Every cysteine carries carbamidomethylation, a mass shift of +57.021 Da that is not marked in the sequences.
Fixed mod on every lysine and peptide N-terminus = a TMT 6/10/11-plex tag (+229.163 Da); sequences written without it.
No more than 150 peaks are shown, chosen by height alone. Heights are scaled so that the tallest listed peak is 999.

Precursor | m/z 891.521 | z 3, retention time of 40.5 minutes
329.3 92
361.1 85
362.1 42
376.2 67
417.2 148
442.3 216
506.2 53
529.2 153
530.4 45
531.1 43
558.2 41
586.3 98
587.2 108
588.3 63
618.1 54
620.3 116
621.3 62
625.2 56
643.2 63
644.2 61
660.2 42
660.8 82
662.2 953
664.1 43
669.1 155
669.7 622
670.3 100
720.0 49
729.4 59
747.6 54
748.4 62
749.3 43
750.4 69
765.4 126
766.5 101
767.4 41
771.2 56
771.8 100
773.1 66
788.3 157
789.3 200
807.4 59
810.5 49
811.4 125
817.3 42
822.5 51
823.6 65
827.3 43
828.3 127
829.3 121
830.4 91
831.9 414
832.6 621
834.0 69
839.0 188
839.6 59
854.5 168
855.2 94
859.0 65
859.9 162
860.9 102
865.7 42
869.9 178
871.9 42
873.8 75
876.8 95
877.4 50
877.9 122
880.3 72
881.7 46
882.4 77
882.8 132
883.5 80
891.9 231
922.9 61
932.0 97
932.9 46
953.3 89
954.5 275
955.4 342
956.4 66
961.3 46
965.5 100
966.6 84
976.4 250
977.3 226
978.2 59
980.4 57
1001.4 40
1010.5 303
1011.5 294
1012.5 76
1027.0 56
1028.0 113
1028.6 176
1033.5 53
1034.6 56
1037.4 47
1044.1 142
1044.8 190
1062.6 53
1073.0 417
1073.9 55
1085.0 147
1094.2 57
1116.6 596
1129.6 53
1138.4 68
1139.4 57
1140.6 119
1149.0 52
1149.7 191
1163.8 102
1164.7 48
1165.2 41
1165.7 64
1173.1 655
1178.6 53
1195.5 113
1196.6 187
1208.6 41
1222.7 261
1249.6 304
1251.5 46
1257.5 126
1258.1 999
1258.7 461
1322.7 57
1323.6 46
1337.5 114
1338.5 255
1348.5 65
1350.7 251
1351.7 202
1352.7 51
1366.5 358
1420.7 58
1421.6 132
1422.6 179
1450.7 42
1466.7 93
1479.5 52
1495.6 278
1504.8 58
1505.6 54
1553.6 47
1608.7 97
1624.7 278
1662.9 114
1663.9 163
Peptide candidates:
- VLSGPQAQPAGDKAEFIEK - high
Formula: C112[13C]12H201N26[15N]3O35
Theoretical neutral mass: 2671.5154 Da
Intensity explained: 30%
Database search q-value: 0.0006
Organism: Escherichia coli
Precursor neutral mass: 2671.541 Da
Assignments: 329.3 (b1), 376.2 (y1), 442.3 (b2), 529.2 (b3), 530.4 (b3 iso1), 586.3 (b4), 662.2 (y7++), 765.4 (y4), 811.4 (b6), 831.9 (y11++), 854.5 (b13++ or a7), 882.4 (b7), 932.0 (y13++), 954.5 (b15++), 965.5 (y6), 1010.5 (b8), 1028.0 (b16++), 1044.1 (y15++), 1073.0 (y16++), 1085.0 (b17++), 1116.6 (y17++), 1173.1 (y18++), 1178.6 (b10), 1322.7 (y7), 1323.6 (y7 iso1), 1350.7 (b12), 1351.7 (b12 iso1), 1662.9 (y11)

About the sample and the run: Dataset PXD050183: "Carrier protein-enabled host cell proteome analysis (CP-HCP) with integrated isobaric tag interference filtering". The sample comes from Escherichia coli. Sample details: strain: DH5-alpha; material: cell lysate digest; medium: LB broth. Enzymatic digestion was performed using trypsin. Spectra were recorded on Orbitrap Fusion using CID fragmentation. Expect fragment mass errors of up to 0.5 m/z.